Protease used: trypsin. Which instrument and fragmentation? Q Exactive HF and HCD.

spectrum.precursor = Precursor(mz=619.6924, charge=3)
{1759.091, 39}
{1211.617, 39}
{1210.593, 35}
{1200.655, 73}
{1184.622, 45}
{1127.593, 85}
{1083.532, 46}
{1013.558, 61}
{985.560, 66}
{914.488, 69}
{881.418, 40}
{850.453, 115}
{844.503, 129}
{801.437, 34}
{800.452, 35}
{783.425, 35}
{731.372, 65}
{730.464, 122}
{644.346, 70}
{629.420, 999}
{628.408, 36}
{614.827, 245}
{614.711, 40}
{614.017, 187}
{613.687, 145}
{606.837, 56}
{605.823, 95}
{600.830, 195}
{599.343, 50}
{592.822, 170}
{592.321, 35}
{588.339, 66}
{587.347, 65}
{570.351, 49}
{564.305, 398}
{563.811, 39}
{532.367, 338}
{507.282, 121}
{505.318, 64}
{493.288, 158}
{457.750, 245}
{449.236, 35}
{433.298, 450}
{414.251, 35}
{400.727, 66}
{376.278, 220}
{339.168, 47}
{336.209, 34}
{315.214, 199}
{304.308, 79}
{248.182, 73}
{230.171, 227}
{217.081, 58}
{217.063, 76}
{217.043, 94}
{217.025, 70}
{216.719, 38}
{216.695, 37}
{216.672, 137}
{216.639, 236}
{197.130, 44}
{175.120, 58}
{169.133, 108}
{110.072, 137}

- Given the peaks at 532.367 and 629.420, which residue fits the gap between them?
  The spacing comes out at 97.053. That corresponds to proline (P), residue mass 97.053.

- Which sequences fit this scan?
  (tmt)-RSPTENVNTPVGK(tmt) 0.99

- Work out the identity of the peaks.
  internal PV-CO = 169.133, internal PV = 197.130, intact tag = 230.171, y4 2+ = 315.214, b4 2+ = 336.209, y1 = 376.278, b5 2+ = 400.727, y6-NH3 2+ = 414.251, y2 = 433.298, b6-NH3 2+ = 449.236, b6 2+ = 457.750, b7 2+ = 507.282, y3 = 532.367, b8 2+ = 564.305, b3 = 570.351, b9-H2O 2+ = 605.823, parent-H2O 3+ = 613.687, parent-NH3 3+ = 614.017, b9 2+ = 614.827, y4 = 629.420, y5 = 730.464, b5-NH3 = 783.425, b5 = 800.452, y6 = 844.503, b6 = 914.488, a7 = 985.560, b7 = 1013.558, b8 = 1127.593, b9-NH3 = 1211.617

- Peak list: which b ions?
  b3, b4, b5, b6, b7, b8 and b9.

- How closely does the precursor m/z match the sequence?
  With a calculated m/z of 619.6913, the error comes to +1.7 ppm.

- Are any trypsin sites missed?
  Cleavage was missed after R1, for a total of 1.

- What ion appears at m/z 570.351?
  The peak at m/z 570.351 is assigned to b3, which represents the first 3 residues (RSP), charge 1+.